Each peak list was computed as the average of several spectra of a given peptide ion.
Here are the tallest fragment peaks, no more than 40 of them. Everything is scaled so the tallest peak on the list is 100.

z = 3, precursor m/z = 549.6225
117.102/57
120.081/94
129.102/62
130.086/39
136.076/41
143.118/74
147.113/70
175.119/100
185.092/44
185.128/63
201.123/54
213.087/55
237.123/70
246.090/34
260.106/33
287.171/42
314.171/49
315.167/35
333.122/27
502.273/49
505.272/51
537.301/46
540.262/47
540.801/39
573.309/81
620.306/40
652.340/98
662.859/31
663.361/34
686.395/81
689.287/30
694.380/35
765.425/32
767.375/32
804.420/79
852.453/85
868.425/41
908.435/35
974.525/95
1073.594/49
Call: VC[+57.0215]SGGIVGLGETVKDR
Chance of being right: 90%
Modified residues: carbamidomethylation on C2; Intensity explained: 22%; Backbone bonds with an ion: 5 of 15; Protein: Biotin synthase (bioB, P12996); Position in protein: 187-202
Peak identities:
175.119: y1
974.525: y9
804.420: y7
1073.594: y10
537.301: y10++
315.167: internal SGGI
694.380: y14++
260.106: b2

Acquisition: Organism(s): Escherichia coli. Peptide fragmentation: HCD.